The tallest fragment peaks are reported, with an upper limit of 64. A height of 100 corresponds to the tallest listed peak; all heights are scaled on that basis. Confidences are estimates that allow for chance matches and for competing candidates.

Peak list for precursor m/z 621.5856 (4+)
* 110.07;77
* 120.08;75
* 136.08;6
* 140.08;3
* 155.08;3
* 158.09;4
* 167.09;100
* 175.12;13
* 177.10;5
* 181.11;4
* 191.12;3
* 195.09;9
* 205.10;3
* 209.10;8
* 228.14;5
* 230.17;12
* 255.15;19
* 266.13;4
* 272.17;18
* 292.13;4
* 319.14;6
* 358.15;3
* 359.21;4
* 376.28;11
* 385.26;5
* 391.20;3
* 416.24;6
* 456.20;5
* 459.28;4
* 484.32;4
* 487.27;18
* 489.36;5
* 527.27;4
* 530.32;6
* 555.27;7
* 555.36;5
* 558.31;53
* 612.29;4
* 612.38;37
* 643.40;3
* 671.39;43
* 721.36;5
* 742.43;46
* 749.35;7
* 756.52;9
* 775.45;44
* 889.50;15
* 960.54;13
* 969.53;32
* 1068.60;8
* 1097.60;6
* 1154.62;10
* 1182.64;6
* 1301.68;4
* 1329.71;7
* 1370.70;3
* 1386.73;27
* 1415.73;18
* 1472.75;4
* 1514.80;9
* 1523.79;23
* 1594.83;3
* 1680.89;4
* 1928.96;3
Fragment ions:
175.12  y1
272.17  y2
385.26  y3
484.32  y4
555.36  y5
612.38  y6
775.45  y7
969.53  y8
1068.60  y9
1182.64  y10
1329.71  y11
1386.73  y12
1523.79  y13
1594.83  y14
359.21  b1
416.24  b2
487.27  b3
558.31  b4
671.39  b5
742.43  b6
889.50  b7
960.54  b8
1097.60  b9
1154.62  b10
1301.68  b11
1415.73  b12
1514.80  b13
1928.96  b16
158.09  y1-NH3
255.15  y2-NH3
459.28  a3
530.32  a4
643.40  a5
167.09  internal HG-CO
177.10  internal GF-CO
181.11  internal AH-CO
195.09  internal HG
205.10  internal GF
209.10  internal AH
228.14  internal GAV
266.13  internal AHG
292.13  internal YGA
319.14  internal GFN
358.15  internal H[+57.0215]Y
391.20  internal YGAV
456.20  internal HGFN
555.27  internal FNVH[+57.0215]
110.07  Imm-H
120.08  Imm-F
136.08  Imm-Y
230.17  whole tag
Best candidate: [+229.1629]-EGAALAFAHGFNVH[+57.0215]YGAVIPR - fairly high, 90%
Formula: C112[13C]4H172N31[15N]O29
Theoretical neutral mass: 2482.3073 Da
Share of listed intensity explained: 93%
Bond coverage: 20 of 20
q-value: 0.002
Neutral mass: 2482.313 Da
Residues the ladder does not order: none

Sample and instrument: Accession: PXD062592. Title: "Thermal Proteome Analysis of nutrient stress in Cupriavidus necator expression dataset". Taxon: Cupriavidus necator H16. Conditions of this sample: strain: H16; material: cells. The peptides result from digestion with trypsin. The mass spectrometer was Q Exactive. Fragment m/z values are singly charged equivalents where a charge could be assigned, and as recorded otherwise.